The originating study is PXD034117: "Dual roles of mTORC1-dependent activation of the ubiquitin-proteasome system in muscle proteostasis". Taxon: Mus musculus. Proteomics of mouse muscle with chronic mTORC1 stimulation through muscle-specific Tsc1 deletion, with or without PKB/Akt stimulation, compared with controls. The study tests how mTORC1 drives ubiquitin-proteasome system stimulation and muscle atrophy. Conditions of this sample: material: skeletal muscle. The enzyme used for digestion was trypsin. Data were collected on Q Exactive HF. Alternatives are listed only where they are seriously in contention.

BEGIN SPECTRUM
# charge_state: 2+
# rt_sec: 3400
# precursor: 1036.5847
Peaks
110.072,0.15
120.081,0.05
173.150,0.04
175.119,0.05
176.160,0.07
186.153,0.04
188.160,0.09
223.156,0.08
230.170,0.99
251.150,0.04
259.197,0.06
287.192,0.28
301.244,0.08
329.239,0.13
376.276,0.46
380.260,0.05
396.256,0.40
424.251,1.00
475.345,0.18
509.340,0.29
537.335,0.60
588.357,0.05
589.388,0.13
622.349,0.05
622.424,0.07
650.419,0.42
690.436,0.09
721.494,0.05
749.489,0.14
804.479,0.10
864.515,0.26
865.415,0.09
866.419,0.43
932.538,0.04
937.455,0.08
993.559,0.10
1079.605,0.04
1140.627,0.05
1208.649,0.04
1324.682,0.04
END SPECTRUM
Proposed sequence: [TMT6plex]-GHILVDEFQNTNVK[TMT6plex], near certain
Precursor mass error: +3.9 ppm | Explained intensity: 83% | Protein match: Glutathione reductase, mitochondrial (Gsr, P47791) | Organism: Mus musculus | Order taken from the database: none
Fragment assignments: 376.276 -> y1; 475.345 -> y2; 589.388 -> y3; 690.436 -> y4; 804.479 -> y5; 932.538 -> y6; 1079.605 -> y7; 1208.649 -> y8; 287.192 -> b1; 424.251 -> b2; 537.335 -> b3; 650.419 -> b4; 749.489 -> b5; 864.515 -> b6; 993.559 -> b7; 1140.627 -> b8; 259.197 -> a1; 396.256 -> a2; 509.340 -> a3; 622.424 -> a4; 721.494 -> a5; 223.156 -> internal HI-CO; 251.150 -> internal HI; 110.072 -> H immonium; 120.081 -> F immonium; 230.170 -> tag ion